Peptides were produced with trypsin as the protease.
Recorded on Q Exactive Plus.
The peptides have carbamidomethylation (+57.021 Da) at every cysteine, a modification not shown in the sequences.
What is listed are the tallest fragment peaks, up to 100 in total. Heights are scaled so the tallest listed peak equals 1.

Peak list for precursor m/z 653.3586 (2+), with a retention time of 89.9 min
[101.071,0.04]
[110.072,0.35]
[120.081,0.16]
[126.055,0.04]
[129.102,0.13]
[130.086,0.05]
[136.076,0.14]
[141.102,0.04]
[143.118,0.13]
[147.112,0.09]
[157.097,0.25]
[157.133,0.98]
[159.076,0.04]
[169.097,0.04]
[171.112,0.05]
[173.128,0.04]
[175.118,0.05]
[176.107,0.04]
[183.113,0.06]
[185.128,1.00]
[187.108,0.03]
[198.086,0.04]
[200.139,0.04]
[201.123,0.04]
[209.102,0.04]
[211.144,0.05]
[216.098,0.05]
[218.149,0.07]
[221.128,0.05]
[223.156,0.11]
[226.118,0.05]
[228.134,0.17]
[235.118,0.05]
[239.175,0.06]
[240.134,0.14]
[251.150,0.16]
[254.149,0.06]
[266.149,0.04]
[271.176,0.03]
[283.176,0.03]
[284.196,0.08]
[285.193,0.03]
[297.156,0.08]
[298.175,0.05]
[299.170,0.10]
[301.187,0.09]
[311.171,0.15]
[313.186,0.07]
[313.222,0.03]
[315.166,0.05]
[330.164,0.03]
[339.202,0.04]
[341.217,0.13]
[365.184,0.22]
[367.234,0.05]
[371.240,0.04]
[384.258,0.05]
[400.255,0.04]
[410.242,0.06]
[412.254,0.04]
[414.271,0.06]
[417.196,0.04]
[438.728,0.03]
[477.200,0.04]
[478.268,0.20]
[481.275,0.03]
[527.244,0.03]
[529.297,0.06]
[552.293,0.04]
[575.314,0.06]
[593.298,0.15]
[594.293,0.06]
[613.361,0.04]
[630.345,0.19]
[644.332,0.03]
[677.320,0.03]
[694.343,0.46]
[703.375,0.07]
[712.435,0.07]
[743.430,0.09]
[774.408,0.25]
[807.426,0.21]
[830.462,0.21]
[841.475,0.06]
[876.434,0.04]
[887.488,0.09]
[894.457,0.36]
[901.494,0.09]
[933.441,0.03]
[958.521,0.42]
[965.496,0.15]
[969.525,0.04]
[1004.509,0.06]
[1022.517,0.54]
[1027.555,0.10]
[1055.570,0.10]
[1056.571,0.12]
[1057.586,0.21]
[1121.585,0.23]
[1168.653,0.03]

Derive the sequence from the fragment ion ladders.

The precursor, m/z 653.3586 with charge state 2+, has neutral mass 1304.703 Da.

The y ions, taken from the C-terminus, build up from water plus a proton (19.018):
y1 147.112: +128.094 = K
y2 218.149: +71.037 = A
y3 365.184: +147.035 = M(+15.99)
y4 478.268: +113.084 = L/I
y5 593.298: +115.030 = D
y6 694.343: +101.045 = T
y7 807.426: +113.083 = L/I
y8 894.457: +87.031 = S
y9 965.496: +71.039 = A
y10 1022.517: +57.021 = G
y11 1121.585: +99.068 = V
Subtracting the last y ion from MH+: 184.12 = perhaps A + L/I (order unknown)

The b series goes from the N-terminus, and its starting value is a proton (1.007):
b2 185.128: +184.121 = perhaps A + L/I (order unknown)
b3 284.196: +99.068 = V
b4 341.217: +57.021 = G
b5 412.254: +71.037 = A

Reading, N- to C-terminus: <gap 184.121>VGASLTDLM(+15.99)AK (unresolved stretches are given as masses). Each L may be isoleucine.

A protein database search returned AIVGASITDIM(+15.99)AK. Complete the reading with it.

184.121 = AI (calculated 184.121)
Calculated mass 1304.701 Da; observed 1304.703 Da.

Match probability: 99%
Peak assignments: 129.102 y1-H2O, 130.086 y1-NH3, 147.112 y1, 157.097 internal-VG, 157.133 a2, 159.076 internal-AS, 185.128 b2, 198.086 internal-GAS-H2O, 200.139 y2-H2O, 201.123 y2-NH3, 216.098 internal-GAS, 218.149 y2, 228.134 internal-VGA, 284.196 b3, 301.187 y3-CH4SO, 313.222 a4, 315.166 internal-VGAS, 330.164 internal-ITD, 341.217 b4, 365.184 y3, 384.258 a5, 412.254 b5, 414.271 y4-CH4SO, 417.196 internal-SITD, 438.728 y8-H2O 2+, 477.200 internal-TDIM(+15.99), 478.268 y4, 481.275 b6-H2O, 529.297 y5-CH4SO, 552.293 y11-H2O 2+, 593.298 y5, 630.345 y6-CH4SO, 677.320 y6-NH3, 694.343 y6, 743.430 y7-CH4SO, 807.426 y7, 830.462 y8-CH4SO, 894.457 y8, 901.494 y9-CH4SO, 958.521 y10-CH4SO, 965.496 y9, 1004.509 y10-H2O, 1022.517 y10, 1057.586 y11-CH4SO, 1121.585 y11